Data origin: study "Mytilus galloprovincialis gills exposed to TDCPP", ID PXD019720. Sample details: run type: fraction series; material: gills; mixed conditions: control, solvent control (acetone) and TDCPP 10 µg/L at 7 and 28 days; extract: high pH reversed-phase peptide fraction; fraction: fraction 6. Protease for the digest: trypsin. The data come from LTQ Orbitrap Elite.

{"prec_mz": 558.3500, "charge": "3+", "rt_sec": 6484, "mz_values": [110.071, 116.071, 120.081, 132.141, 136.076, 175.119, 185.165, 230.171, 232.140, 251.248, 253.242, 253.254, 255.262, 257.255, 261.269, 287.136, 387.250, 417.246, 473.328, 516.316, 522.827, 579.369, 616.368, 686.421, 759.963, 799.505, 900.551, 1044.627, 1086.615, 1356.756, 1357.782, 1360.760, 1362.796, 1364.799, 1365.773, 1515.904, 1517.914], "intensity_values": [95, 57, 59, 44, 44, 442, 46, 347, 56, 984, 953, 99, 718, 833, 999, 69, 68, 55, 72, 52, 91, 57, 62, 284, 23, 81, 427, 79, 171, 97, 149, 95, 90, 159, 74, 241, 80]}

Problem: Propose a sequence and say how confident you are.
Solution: [+229.1629]-K[+229.1629]ADTIGLVIER
Confidence in the match: confident, 99%

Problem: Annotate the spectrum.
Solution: y1+ at 175.119, tag ion at 230.171, y2-NH3+ at 287.136, b3++ at 387.250, y3+ at 417.246, y4+ at 516.316, b6++ at 522.827, b7++ at 579.369, y6+ at 686.421, y7+ at 799.505, y8+ at 900.551, y10+ at 1086.615

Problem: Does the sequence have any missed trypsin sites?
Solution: Yes: after K1 (1 in all).